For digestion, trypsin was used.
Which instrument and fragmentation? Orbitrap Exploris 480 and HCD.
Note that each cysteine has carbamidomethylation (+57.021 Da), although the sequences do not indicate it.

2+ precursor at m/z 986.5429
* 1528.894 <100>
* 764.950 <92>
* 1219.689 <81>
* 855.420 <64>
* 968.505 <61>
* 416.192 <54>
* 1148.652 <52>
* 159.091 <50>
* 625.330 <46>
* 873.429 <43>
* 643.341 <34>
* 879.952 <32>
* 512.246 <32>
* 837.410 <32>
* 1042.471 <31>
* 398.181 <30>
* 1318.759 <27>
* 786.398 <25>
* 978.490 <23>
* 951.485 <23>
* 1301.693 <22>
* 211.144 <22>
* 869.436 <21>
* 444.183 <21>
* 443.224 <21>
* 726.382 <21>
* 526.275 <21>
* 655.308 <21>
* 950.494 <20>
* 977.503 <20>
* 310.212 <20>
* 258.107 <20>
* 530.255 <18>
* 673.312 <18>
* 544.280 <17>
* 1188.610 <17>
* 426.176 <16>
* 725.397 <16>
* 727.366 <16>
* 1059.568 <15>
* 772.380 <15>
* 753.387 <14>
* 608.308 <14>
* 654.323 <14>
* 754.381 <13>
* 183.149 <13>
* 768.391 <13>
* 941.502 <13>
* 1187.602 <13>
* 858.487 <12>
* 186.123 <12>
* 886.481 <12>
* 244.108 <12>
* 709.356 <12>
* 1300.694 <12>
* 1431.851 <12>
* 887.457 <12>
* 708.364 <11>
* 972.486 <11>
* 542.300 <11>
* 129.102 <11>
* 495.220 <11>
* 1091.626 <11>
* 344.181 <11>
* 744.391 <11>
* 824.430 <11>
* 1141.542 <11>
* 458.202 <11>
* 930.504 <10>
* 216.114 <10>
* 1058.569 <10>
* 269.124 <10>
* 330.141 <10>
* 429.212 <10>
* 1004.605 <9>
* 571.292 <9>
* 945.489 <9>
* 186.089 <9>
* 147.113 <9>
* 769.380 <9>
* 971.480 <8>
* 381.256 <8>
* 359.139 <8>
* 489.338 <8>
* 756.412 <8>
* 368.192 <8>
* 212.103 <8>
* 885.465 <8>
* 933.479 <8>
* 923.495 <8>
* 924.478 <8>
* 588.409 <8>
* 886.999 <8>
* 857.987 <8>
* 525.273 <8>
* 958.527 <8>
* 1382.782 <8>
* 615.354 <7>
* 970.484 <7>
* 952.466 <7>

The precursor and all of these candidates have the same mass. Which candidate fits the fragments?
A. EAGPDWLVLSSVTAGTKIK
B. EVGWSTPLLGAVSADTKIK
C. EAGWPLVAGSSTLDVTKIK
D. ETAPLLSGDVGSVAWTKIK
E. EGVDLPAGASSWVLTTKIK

Candidate C. For the b and y ions, the match counts are 4 for A, 2 for B, 17 for C, 2 for D and 2 for E.

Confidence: confident
Annotation:
147.113	y1
489.338	y4
588.409	y5
1004.605	y9
1091.626	y10
1148.652	y11
1219.689	y12
1318.759	y13
1431.851	y14
1528.894	y15
764.950	y15^2
857.987	y16^2
258.107	b3
444.183	b4
654.323	b6
753.387	b7
824.430	b8
129.102	y1-H2O
426.176	b4-H2O
416.192	a4
725.397	a7
310.212	internal PLV
159.091	imm. W
858.487	y16^2 M+1
Apparently also in the isolation window: NVPCTVIEAGPCVVTQVK/2 at m/z 986.00, with y8 930.504, y10 1058.569, y11 1187.602, y12 1300.694